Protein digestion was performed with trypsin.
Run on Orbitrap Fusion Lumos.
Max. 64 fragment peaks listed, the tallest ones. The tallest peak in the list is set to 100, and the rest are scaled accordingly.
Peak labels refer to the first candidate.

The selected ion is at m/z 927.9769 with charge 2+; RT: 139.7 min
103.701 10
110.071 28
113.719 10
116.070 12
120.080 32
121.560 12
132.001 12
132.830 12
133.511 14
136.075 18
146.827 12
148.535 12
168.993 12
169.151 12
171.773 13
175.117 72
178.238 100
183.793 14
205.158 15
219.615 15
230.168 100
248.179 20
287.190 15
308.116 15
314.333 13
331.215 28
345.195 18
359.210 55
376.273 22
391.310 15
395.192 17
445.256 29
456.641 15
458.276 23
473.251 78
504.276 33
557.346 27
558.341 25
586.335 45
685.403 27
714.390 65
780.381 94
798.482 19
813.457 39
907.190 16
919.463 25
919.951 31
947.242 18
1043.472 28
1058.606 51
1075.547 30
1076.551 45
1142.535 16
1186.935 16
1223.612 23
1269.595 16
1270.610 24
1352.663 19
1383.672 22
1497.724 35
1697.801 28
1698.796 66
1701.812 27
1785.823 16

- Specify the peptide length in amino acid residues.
  The peptide is 13 residues long.

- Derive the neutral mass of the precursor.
  The expression (m/z − 1.00728) × 2 evaluates to 1853.939 Da.

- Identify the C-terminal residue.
  R = arginine.

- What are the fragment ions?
  * 175.12 = y1 +R
* 504.28 = y4 +LSE
* 780.38 = y6 +FE
* 1269.60 = y10
* 359.21 = b1 +[+229.1629]-E
* 473.25 = b2 +N
* 586.34 = b3 +I
* 714.39 = b4 +Q
* 813.46 = b5 +V
* 1075.55 = b7 +FD
* 331.22 = a1
* 445.26 = a2
* 558.34 = a3
* 919.46 = precursor-NH3²⁺
* 120.08 = imm. F
* 230.17 = cleaved tag

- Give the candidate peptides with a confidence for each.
  [+229.1629]-ENIQVFDFELSER (0.99)

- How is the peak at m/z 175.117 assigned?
  That peak, m/z 175.117, is y1: the last residue (R), charge 1+.

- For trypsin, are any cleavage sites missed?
  None present.